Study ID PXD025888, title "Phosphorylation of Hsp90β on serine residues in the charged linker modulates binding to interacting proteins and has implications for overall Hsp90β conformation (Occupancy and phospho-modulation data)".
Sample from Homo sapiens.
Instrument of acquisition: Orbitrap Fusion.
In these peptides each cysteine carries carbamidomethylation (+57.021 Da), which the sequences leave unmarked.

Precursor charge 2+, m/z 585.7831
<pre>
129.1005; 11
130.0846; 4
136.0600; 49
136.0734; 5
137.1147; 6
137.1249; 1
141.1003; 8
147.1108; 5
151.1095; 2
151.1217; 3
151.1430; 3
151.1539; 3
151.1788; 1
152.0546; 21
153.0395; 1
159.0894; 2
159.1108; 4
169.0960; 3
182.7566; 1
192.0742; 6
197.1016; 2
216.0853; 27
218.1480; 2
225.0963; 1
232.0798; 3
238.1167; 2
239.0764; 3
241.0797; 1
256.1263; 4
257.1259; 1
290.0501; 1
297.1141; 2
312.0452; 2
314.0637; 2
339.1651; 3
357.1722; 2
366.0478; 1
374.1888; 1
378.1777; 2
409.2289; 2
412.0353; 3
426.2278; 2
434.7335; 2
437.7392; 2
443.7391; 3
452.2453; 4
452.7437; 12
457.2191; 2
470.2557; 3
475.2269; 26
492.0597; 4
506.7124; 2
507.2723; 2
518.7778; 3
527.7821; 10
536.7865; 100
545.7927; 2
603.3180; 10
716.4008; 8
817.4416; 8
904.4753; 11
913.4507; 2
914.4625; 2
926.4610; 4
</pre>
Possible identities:
1) S(+79.97)VSTLKPCAK (99%)
Mods: phosphorylation on S1
Theoretical neutral mass: 1169.5516 Da
Mass error: +0.1 ppm
Explained intensity: 52%
Backbone bonds with an ion: 8 of 9
From protein: Protein MON2 homolog (MON2, Q7Z3U7)
Protein positions: 205-214
Neutral mass: 1169.552 Da
Order taken from the database: S1-V2
Fragment ions: 536.7865 (parent-H3PO4^2), 475.2269 (y4), 452.7437 (y8^2), 129.1005 (y1-H2O), 904.4753 (y8), 603.3180 (y5), 716.4008 (y6), 817.4416 (y7), 147.1108 (y1), 256.1263 (b3-H3PO4), 130.0846 (y1-NH3), 926.4610 (b9-H3PO4), 443.7391 (y8-H2O^2), 470.2557 (b5-H3PO4), 169.0960 (b2-H3PO4), 239.0764 (a2), 409.2289 (y7^2), 218.1480 (y2), 457.2191 (y4-H2O), 378.1777 (y3), 357.1722 (b4-H3PO4), 257.1259 (b3-H3PO4 M+1)